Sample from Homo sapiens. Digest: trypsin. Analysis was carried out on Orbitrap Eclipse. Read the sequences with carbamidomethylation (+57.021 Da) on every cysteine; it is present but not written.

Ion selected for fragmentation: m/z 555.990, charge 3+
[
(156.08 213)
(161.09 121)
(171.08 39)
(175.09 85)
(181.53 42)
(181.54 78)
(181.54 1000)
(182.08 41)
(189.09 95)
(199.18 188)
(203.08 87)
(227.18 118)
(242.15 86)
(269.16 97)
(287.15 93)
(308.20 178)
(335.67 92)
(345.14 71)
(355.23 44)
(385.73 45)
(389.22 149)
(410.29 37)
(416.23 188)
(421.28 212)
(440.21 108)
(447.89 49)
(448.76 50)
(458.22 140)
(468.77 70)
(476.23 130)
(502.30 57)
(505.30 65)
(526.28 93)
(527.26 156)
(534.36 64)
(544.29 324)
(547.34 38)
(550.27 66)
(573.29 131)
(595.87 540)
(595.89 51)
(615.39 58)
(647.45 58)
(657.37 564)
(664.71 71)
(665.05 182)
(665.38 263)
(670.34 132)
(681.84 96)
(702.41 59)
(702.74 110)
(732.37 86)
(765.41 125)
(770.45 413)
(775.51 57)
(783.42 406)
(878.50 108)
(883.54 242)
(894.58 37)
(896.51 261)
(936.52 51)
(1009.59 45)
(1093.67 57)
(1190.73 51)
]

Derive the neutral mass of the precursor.
The value is 1664.948 Da, the product of (m/z − 1.00728) and 3.

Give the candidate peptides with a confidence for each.
TSSSIPPIILLQFLH - almost certain, 99%

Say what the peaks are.
156.08: y1
161.09: a2
171.08: b2-H2O
189.09: b2
199.18: int II-CO
227.18: int II
242.15: int LQ
269.16: y2
308.20: int IPP
345.14: b4-H2O
355.23: int LLQ
385.73: y6++
389.22: int LQF
416.23: y3
421.28: int IPPI
458.22: b5-H2O
476.23: b5
502.30: int LLQF
526.28: y4-H2O
527.26: y4-NH3
534.36: int PPIIL
544.29: y4
547.34: y9++
573.29: b6
595.87: y10++
647.45: int PPIILL
657.37: y5
670.34: b7
765.41: b8-H2O
770.45: y6
783.42: b8
878.50: b9-H2O
883.54: y7
896.51: b9
1009.59: b10
1093.67: y9
1190.73: y10

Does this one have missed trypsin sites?
No site was missed.

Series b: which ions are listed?
b2, b5, b6, b7, b8, b9 and b10.